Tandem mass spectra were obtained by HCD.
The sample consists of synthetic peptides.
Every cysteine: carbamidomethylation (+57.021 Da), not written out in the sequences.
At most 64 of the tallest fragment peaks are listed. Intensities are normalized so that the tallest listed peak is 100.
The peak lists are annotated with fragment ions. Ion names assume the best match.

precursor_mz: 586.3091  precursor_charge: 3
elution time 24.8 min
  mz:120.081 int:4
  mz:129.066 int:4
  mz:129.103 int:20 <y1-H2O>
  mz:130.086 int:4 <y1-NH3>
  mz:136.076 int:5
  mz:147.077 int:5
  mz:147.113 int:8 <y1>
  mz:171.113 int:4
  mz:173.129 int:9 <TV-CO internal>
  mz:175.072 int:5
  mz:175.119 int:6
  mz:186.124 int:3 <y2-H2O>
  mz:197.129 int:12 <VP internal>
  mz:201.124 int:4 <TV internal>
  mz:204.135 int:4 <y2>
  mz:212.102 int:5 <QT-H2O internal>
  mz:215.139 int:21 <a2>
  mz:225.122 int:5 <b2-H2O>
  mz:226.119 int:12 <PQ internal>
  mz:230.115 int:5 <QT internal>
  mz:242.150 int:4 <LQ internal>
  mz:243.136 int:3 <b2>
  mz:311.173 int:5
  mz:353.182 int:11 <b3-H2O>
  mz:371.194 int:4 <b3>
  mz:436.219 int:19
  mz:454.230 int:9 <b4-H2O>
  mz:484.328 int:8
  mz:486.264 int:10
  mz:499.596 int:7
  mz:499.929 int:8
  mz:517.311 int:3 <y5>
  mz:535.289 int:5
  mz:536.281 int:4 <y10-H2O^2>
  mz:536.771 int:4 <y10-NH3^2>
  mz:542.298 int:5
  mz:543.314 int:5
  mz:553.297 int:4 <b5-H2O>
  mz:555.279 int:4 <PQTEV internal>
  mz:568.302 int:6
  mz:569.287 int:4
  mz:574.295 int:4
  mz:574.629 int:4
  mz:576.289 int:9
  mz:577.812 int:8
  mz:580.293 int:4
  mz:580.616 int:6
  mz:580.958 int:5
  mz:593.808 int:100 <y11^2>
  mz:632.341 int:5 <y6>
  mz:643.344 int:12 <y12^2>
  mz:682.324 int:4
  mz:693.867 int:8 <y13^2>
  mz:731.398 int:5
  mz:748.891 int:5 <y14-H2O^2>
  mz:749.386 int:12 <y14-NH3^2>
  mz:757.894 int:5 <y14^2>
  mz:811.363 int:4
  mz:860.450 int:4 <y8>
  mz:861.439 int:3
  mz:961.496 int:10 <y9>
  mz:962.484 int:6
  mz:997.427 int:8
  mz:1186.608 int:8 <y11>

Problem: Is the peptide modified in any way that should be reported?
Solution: No.

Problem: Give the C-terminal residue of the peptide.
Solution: Lysine [K].

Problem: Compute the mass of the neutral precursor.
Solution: 1755.905 Da, found by subtracting 1.00728 from the m/z and multiplying the difference by 3.

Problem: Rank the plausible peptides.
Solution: ELQTVPQTEVDKANGK [99%]

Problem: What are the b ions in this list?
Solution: b2 and b3.